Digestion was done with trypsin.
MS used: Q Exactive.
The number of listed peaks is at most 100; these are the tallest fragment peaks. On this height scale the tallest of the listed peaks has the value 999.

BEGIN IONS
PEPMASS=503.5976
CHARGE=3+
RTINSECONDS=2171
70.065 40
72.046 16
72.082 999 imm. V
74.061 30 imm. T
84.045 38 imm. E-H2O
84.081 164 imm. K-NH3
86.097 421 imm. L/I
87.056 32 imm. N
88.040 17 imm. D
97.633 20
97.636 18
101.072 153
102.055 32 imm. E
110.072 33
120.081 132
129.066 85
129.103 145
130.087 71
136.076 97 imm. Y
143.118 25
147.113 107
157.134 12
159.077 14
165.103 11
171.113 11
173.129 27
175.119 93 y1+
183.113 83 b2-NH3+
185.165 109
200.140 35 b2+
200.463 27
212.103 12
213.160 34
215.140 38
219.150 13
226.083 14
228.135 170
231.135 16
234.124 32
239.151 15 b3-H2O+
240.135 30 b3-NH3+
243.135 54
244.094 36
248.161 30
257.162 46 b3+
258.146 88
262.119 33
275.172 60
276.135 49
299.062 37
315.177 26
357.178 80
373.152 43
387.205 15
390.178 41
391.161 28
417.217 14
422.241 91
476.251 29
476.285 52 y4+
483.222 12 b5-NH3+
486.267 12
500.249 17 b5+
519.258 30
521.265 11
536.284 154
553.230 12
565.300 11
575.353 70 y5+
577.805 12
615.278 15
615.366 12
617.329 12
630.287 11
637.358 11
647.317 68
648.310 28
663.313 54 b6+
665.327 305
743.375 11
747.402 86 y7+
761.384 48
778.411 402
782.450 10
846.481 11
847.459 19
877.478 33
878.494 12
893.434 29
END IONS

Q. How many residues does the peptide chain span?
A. 14 amino acid residues.

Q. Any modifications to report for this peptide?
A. No modification to report.

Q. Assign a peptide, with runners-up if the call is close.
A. KAGENYVGDVSTLR
Est. probability: 0.99
Likely co-fragmented peptide: GAVLENFQK (2+, m/z 503.27): b2+ 129.066, y1+ 147.113, b3+ 228.135, y2+ 275.172, y3+ 422.241, y4+ 536.284, y5+ 665.327, y6+ 778.411, y7+ 877.478